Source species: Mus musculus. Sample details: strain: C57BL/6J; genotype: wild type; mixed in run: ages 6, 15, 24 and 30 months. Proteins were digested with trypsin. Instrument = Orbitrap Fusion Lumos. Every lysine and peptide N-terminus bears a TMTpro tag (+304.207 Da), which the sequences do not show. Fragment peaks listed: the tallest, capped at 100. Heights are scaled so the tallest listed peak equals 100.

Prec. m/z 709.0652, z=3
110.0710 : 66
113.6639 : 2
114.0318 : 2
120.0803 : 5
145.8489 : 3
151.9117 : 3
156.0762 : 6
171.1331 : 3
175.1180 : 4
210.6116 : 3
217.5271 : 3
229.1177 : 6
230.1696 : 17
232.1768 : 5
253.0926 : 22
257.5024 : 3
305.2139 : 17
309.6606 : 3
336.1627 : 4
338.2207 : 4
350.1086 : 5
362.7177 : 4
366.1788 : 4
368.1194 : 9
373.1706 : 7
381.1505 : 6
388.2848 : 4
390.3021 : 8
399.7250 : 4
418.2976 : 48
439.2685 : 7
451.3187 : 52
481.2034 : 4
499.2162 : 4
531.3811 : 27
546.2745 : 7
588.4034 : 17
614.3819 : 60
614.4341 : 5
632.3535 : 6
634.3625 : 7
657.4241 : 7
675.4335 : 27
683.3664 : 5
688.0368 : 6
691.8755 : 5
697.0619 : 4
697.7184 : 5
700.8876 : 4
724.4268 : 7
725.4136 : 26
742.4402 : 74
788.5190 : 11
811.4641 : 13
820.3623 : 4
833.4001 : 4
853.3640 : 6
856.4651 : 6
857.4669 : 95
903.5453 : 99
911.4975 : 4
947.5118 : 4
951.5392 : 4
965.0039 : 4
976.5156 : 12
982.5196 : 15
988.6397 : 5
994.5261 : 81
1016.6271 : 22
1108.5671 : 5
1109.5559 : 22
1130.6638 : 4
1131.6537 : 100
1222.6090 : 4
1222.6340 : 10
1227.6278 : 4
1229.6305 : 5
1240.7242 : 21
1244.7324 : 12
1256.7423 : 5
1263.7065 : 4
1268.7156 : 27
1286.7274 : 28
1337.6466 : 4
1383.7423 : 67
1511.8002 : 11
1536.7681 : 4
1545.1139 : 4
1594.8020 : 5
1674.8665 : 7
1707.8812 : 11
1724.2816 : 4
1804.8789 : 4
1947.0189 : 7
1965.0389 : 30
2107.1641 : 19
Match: LLGSLDIDHN(deam)QYK
Reliability: firm, 99%
Runners-up: n/a
Modified residues: deamidation on N10 | Calculated mass: 2124.1712 Da | Error: +1.2 ppm | Share of listed intensity explained: 75% | Neutral mass: 2124.174 Da | Stretches of unproven order: none
Ions assigned: 1131.6537 (b8); 903.5453 (b6); 857.4669 (y4); 994.5261 (y5); 742.4402 (y3); 1383.7423 (b10); 110.0710 (immonium H); 614.3819 (y2); 451.3187 (y1); 418.2976 (b1); 1268.7156 (b9); 675.4335 (b4); 531.3811 (b2); 725.4136 (y3-NH3); 253.0926 (int. DH); 1016.6271 (b7); 1109.5559 (y6); 1240.7242 (a9); 588.4034 (b3); 305.2139 (tag ion); 1511.8002 (b11); 788.5190 (b5); 1707.8812 (y12); 1222.6340 (y7); 368.1194 (int. DHN(deam)); 390.3021 (a1); 546.2745 (y6-H2O++); 657.4241 (b4-H2O); 373.1706 (int. GSLD); 1674.8665 (b12); 724.4268 (y3-H2O); 229.1177 (int. LD); 381.1505 (int. HN(deam)Q); 988.6397 (a7); 1594.8020 (y11); 683.3664 (b10-H2O++); 481.2034 (int. DIDH); 366.1788 (int. IDH)